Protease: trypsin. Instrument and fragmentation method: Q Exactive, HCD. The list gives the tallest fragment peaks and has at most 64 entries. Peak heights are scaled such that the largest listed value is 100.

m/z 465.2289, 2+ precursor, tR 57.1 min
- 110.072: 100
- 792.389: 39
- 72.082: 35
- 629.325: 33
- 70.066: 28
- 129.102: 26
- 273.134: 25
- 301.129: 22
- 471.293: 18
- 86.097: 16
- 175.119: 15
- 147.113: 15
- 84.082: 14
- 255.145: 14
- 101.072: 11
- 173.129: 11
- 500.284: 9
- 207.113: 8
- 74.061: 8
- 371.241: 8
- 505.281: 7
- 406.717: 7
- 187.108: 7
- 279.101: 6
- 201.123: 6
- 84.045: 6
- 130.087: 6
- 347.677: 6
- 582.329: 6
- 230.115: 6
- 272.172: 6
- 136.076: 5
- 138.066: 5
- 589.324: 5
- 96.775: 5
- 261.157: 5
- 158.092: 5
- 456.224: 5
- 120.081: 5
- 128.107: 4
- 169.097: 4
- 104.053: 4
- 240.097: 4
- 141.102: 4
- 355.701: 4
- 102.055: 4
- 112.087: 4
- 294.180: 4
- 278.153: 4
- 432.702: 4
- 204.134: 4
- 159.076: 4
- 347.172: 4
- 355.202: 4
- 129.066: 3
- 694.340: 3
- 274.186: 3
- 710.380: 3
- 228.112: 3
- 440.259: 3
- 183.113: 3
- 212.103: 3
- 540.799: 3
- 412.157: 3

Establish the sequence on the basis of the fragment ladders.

The precursor ion at m/z 465.2289 carries charge 2+, so its neutral mass is 928.443 Da.

Starting from water plus a proton (19.018), the y series reads from the C-terminus:
y1 175.119: +156.101 = R
y2 272.172: +97.053 = P
y3 371.241: +99.069 = V
y4 500.284: +129.043 = E
y5 629.325: +129.041 = E
y6 792.389: +163.064 = Y
Step from the last y ion to MH+: 137.06 = H

The peptide assignment is HYEEVPR, for which the calculated mass is 928.440 Da.

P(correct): 99%
Peak assignments: 110.072 (H immonium), 792.389 (y6), 72.082 (V immonium), 629.325 (y5), 70.066 (P immonium), 273.134 (a2), 301.129 (b2), 175.119 (y1), 255.145 (y2-NH3), 500.284 (y4), 371.241 (y3), 84.045 (E-H2O immonium), 272.172 (y2), 136.076 (Y immonium), 158.092 (y1-NH3), 456.224 (p-H2O++), 102.055 (E immonium), 112.087 (R-NH3 immonium)